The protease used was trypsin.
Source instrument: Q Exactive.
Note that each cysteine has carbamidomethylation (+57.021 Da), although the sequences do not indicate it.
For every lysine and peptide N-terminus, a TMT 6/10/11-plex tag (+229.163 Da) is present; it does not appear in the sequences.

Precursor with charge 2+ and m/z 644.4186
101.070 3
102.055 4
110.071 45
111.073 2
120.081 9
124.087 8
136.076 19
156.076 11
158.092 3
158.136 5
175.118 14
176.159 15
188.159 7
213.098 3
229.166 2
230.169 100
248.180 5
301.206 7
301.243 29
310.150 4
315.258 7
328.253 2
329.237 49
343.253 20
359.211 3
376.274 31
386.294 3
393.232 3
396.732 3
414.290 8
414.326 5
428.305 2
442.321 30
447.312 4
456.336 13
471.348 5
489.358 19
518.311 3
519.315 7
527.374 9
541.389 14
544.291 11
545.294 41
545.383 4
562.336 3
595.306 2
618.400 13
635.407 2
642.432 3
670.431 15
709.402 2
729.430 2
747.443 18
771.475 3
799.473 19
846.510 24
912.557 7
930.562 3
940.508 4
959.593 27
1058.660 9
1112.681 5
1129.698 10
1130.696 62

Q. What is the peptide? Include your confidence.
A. VIVEELK
Certainty: almost certain

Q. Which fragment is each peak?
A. whole tag at 230.169, b1 at 329.237, y1 at 376.274, b2 at 442.321, a1 at 301.243, y6 at 959.593, y5 at 846.510, y2 at 489.358, b5 at 799.473, y4 at 747.443, b4 at 670.431, b3 at 541.389, y3 at 618.400, b6 at 912.557, a2 at 414.326, y2-H2O at 471.348, imm. E at 102.055, a5 at 771.475, a4 at 642.432, y4-H2O at 729.430, p-H2O²⁺ at 635.407